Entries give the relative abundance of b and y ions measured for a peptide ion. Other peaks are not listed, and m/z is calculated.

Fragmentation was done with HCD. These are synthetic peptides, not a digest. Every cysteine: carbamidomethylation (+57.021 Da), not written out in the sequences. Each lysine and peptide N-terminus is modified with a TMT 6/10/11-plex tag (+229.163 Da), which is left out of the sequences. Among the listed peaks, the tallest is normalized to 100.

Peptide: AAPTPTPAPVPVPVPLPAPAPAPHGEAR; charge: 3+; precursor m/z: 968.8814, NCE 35
[175.119]=6 = y1
[246.156]=7 = y2
[285.143]=1 = y5++
[301.207]=11 = b1
[333.670]=10 = y6++
[369.188]=1 = y7++
[372.244]=35 = b2
[417.714]=22 = y8++
[432.220]=5 = y4
[453.233]=3 = y9++
[469.297]=3 = b3
[501.759]=27 = y10++
[537.278]=6 = y11++
[570.345]=49 = b4
[585.804]=18 = y12++
[642.346]=2 = y13++
[666.332]=19 = y6
[690.873]=5 = y14++
[737.369]=3 = y7
[768.445]=61 = b6
[834.422]=40 = y8
[865.498]=2 = b7
[905.459]=7 = y9
[936.535]=65 = b8
[1002.512]=59 = y10
[1033.588]=3 = b9
[1073.549]=10 = y11
[1132.656]=51 = b10
[1170.601]=100 = y12
[1229.709]=3 = b11
[1283.686]=9 = y13
[1328.778]=18 = b12
[1380.738]=89 = y14
[1479.807]=7 = y15
[1524.899]=5 = b14
[1576.859]=61 = y16
[1675.928]=3 = y17
[1772.981]=20 = y18

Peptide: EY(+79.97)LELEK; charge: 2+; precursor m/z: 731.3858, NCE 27
[359.213]=32 = b1
[376.276]=100 = y1
[505.318]=34 = y2
[602.242]=19 = b2
[618.402]=34 = y3
[715.327]=22 = b3
[747.445]=14 = y4
[844.369]=39 = b4
[860.529]=10 = y5
[957.453]=19 = b5
[1086.496]=35 = b6
[1103.559]=13 = y6

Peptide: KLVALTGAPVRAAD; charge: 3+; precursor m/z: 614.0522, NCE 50
[134.045]=7 = y1
[205.082]=7 = y2
[294.218]=100 = b1++
[350.760]=99 = b2++
[400.294]=92 = b3++
[432.220]=13 = y4
[435.812]=92 = b4++
[492.355]=34 = b5++
[531.289]=8 = y5
[542.878]=23 = b6++
[571.389]=55 = b7++
[587.428]=29 = b1
[606.908]=16 = b8++
[628.341]=22 = y6
[699.378]=6 = y7
[700.512]=16 = b2
[756.400]=22 = y8
[799.581]=14 = b3
[857.448]=16 = y9
[870.618]=9 = b4
[970.532]=7 = y10
[983.702]=5 = b5
[1041.569]=14 = y11
[1140.637]=4 = y12
[1253.721]=5 = y13

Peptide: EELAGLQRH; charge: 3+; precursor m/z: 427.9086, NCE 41
[156.077]=15 = y1
[312.178]=4 = y2
[359.213]=42 = b1
[440.236]=14 = y3
[488.255]=100 = b2
[553.320]=4 = y4
[601.339]=26 = b3
[610.342]=15 = y5
[672.377]=7 = b4
[681.379]=7 = y6
[729.398]=6 = b5

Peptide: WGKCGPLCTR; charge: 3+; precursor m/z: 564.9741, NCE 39
[175.119]=78 = y1
[276.167]=15 = y2
[415.768]=13 = b3++
[416.250]=21 = b1
[436.197]=10 = y3
[495.783]=19 = b4++
[524.294]=100 = b5++
[549.281]=3 = y4
[572.820]=9 = b6++
[610.826]=6 = y8++
[629.363]=52 = b7++
[639.336]=68 = y9++
[646.334]=14 = y5
[703.356]=19 = y6
[709.378]=22 = b8++
[759.902]=29 = b9++
[863.386]=13 = y7

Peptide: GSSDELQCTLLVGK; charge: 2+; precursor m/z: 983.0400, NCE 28
[287.192]=6 = b1
[374.224]=8 = b2
[376.276]=19 = y1
[433.297]=100 = y2
[461.256]=5 = b3
[532.366]=44 = y3
[576.283]=60 = b4
[645.450]=28 = y4
[705.325]=25 = b5
[758.534]=12 = y5
[818.409]=22 = b6
[859.581]=13 = y6
[946.468]=21 = b7
[1019.612]=20 = y7
[1106.499]=11 = b8
[1147.671]=15 = y8
[1207.546]=9 = b9
[1260.755]=10 = y9
[1320.630]=16 = b10
[1389.797]=16 = y10
[1433.714]=15 = b11
[1532.783]=16 = b12

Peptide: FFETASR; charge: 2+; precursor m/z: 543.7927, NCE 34
[175.119]=100 = y1
[262.151]=7 = y2
[333.188]=7 = y3
[377.239]=41 = b1
[434.236]=60 = y4
[524.307]=22 = b2
[563.278]=11 = y5
[653.350]=50 = b3
[710.347]=36 = y6
[754.397]=33 = b4
[825.434]=34 = b5
[912.466]=24 = b6

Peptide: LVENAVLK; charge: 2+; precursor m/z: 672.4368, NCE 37
[343.254]=100 = b1
[376.276]=74 = y1
[442.323]=50 = b2
[489.360]=69 = y2
[571.365]=43 = b3
[588.428]=34 = y3
[659.465]=24 = y4
[685.408]=46 = b4
[756.445]=68 = b5
[773.508]=33 = y5
[855.514]=54 = b6
[902.551]=37 = y6
[968.598]=25 = b7
[1001.619]=39 = y7

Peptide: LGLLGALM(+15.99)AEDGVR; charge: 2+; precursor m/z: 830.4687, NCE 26
[175.119]=15 = y1
[331.209]=100 = y3
[343.254]=23 = b1
[400.276]=7 = b2
[446.236]=16 = y4
[513.360]=23 = b3
[575.278]=2 = y5
[626.444]=29 = b4
[646.315]=4 = y6
[683.465]=6 = b5
[754.502]=10 = b6
[867.586]=10 = b7
[906.435]=4 = y8
[977.472]=3 = y9
[1014.622]=4 = b8
[1034.494]=19 = y10
[1085.659]=2 = b9
[1147.578]=11 = y11
[1214.702]=8 = b10
[1260.662]=2 = y12
[1317.683]=12 = y13
[1329.729]=38 = b11
[1386.750]=1 = b12

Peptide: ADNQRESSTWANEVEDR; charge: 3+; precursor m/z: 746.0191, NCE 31
[175.119]=75 = y1
[290.146]=50 = y2
[416.234]=50 = b2
[859.900]=50 = b13++
[910.912]=75 = y15++
[973.956]=75 = b15++
[1031.469]=100 = b16++

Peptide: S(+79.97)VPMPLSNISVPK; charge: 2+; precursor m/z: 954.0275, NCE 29
[376.276]=7 = y1
[397.169]=20 = b1
[473.328]=100 = y2
[496.237]=9 = b2
[572.397]=7 = y3
[592.366]=2 = y9++
[659.429]=13 = y4
[706.413]=1 = y11++
[724.330]=14 = b4
[772.513]=4 = y5
[886.556]=3 = y6
[934.467]=4 = b6
[973.588]=6 = y7
[1135.542]=2 = b8
[1183.725]=9 = y9
[1248.626]=2 = b9
[1411.818]=18 = y11
[1434.727]=4 = b11
[1510.886]=2 = y12